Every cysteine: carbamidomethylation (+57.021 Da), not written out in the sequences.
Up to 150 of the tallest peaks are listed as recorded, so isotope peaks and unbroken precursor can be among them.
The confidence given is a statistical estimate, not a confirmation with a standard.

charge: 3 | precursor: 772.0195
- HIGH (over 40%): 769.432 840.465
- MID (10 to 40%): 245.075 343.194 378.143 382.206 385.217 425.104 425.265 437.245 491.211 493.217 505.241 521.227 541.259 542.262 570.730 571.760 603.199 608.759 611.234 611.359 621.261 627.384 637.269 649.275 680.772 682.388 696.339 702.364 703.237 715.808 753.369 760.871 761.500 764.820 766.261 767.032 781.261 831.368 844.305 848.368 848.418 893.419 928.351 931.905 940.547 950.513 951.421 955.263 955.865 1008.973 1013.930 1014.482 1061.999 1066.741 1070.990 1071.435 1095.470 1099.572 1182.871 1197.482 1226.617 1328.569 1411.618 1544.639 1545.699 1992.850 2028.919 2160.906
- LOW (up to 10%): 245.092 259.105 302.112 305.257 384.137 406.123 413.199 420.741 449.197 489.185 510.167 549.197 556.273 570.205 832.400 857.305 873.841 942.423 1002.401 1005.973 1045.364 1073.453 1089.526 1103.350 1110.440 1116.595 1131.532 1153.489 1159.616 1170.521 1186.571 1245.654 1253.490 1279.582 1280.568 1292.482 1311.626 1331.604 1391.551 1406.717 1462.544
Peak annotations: 425.265: y3 +HIR, 611.359: y5 +SV, 682.388: y6 +A, 769.432: y7 +S, 385.217: y7²⁺, 840.465: y8 +A, 420.741: y8²⁺, 1099.572: y10 +CV, 1406.717: y13 +YGS, 760.871: y14²⁺ +N, 1071.435: b9, 1013.930: b19²⁺, 1226.617: y12-NH3, 1061.999: y19-NH3²⁺, 1110.440: b10-H2O, 1197.482: b11-H2O
First choice: SSIEDDFNYGSCVASASVHIR, probability 0.90
PTMs: only the fixed ones
Molecular formula: C97H148N28O36S
Share of listed intensity explained: 27%
Bond coverage: 10 of 20
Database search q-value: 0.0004
Residues the ladder does not order: S1-F7, G10-S11, C12-V13, S17-V18, I20-R21

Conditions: Sample: Mus musculus. Sample conditions: material: sperm from caudal epididymis; time: 8 weeks old; multiplexed genotypes: Tmem232 knockout and wild type. Digestion was done with trypsin. Note that the instrument was timsTOF Pro. Peaks come from MaxQuant's processed lists, in which most multiply charged fragments are given as 1+.